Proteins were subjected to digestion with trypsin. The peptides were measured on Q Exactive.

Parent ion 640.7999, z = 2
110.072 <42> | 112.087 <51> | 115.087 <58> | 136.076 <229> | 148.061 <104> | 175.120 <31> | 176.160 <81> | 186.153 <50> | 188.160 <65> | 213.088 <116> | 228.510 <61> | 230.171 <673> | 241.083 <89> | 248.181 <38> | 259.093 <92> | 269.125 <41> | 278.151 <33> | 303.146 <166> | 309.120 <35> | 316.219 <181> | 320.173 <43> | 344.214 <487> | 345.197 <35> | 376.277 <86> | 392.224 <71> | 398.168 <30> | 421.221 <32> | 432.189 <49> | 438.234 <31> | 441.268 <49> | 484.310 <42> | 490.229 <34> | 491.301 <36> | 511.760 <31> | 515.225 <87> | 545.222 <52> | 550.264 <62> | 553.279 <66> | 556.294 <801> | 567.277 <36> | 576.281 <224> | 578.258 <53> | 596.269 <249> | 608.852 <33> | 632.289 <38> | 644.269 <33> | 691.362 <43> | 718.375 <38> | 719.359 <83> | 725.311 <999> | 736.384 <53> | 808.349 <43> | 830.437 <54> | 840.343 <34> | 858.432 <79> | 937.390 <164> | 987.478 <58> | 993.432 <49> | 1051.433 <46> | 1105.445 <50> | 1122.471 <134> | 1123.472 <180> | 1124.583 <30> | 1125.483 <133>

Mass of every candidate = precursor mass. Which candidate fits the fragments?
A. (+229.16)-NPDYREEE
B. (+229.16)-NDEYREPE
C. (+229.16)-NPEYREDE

Candidate A: (+229.16)-NPDYREEE. The matched b and y ions number 10 for A, 4 for B and 6 for C.

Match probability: 99%
Assignments: 725.311 [y_5], 556.294 [b_3], 230.171 [cleaved tag], 344.214 [b_1], 136.076 [Y immonium], 316.219 [a_1], 937.390 [y_7], 213.088 [internal PD], 148.061 [y_1], 259.093 [y_2-H2O], 719.359 [b_4], 858.432 [b_5-NH3], 987.478 [b_6-NH3], 578.258 [internal YREE], 545.222 [y_4-NH3], 112.087 [R-NH3 immonium], 441.268 [b_2], 691.362 [a_4], 320.173 [internal YR], 632.289 [prec-NH3++], 567.277 [b_7++], 840.343 [y_6], 438.234 [b_5++]